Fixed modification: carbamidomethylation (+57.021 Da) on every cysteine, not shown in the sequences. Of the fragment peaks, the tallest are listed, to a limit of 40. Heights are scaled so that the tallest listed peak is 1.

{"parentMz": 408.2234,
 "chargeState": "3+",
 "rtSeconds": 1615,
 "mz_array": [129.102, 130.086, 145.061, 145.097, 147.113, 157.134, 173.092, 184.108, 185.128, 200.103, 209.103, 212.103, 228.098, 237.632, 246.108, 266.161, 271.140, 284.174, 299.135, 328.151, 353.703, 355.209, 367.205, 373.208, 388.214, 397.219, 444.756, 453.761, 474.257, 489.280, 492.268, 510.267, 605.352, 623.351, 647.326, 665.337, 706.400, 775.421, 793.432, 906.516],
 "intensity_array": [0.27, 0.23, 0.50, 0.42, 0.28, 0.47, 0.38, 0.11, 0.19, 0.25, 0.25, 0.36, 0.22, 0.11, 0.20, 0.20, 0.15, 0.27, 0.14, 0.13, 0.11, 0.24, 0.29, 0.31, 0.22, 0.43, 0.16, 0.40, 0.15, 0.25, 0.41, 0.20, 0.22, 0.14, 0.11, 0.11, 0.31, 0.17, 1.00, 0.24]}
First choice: SGTALSTLHAHK
Certainty: 99%
Close rivals: -
Precursor mass error: +1.5 ppm | Bond coverage: 10 of 11 | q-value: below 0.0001 | Source protein: Pre-mRNA 3' end processing protein WDR33-like isoform X1 (LOC113492866, A0A7E5VDM2) | Organism: Trichoplusia ni
Labelled peaks:
mz,ion
147.11,y1
284.17,y2
355.21,y3
492.27,y4
605.35,y5
706.40,y6
353.70,y6++
793.43,y7
397.22,y7++
906.52,y8
453.76,y8++
489.28,y9++
145.06,b2
246.11,b3
129.10,y1-H2O
130.09,y1-NH3
266.16,y2-H2O
474.26,y4-H2O
775.42,y7-H2O
388.21,y7-H2O++
444.76,y8-H2O++
228.10,b3-H2O
299.14,b4-H2O
145.10,int TA-CO
157.13,int AL-CO
173.09,int TA
185.13,int AL
209.10,int HA
373.21,int TALS

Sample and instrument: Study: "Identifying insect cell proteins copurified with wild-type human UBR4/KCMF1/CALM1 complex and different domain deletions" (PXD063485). In terms of species, the sample is from Trichoplusia ni. Recorded for this sample: strain: High Five cells; material: purified recombinant human UBR4/KCMF1/CALM1 complex with copurified insect proteins; extract: HisTrap affinity and size-exclusion purification. Cleaved with trypsin. The instrument was Orbitrap Exploris 480, and the fragmentation method was HCD.